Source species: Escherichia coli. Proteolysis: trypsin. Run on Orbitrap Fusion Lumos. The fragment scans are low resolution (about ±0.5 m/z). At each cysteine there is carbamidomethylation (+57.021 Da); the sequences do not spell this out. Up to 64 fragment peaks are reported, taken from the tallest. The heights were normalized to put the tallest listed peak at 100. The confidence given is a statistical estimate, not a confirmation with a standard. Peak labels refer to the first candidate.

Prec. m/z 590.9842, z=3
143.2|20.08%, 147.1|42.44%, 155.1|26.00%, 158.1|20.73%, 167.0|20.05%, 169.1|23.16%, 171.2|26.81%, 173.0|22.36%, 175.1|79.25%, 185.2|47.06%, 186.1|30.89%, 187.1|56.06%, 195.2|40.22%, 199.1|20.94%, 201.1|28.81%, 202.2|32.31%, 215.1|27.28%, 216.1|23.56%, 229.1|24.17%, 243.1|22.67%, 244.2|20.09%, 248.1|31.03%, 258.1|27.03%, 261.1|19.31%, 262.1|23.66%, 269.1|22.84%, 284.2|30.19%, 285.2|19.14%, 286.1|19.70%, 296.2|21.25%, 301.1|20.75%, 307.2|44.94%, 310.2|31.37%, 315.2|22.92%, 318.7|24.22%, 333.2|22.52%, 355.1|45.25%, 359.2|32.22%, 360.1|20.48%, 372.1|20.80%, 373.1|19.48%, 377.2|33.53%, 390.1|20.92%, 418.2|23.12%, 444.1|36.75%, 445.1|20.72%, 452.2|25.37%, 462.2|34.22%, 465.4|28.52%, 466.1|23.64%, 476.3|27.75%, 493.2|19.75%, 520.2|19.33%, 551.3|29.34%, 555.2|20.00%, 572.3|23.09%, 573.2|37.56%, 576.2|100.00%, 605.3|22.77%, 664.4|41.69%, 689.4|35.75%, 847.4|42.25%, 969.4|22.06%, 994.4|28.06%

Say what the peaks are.
147.1 (y1); 248.1 (y2); 377.2 (y3); 476.3 (y4); 605.3 (y5); 847.4 (y8); 994.4 (y9); 195.2 (b2); 452.2 (b4); 551.3 (b5); 664.4 (b6); 167.0 (a2)

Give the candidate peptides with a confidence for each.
{"GHKEVLIFGGQEVETK": 0.99}